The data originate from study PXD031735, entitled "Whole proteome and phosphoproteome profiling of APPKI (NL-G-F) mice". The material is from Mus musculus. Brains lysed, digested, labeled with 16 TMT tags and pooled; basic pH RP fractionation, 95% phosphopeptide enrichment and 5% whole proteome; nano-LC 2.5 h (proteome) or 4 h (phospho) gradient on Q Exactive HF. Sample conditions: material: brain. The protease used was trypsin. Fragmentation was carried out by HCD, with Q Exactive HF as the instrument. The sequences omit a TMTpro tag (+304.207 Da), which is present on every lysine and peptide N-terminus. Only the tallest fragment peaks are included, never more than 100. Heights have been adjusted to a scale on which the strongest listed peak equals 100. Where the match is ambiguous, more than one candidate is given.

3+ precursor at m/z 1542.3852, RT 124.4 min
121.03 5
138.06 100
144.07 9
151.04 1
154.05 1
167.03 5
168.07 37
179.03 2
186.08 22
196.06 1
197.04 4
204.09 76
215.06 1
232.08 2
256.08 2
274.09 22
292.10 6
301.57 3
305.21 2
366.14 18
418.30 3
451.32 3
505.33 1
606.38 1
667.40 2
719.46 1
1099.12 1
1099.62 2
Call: unknown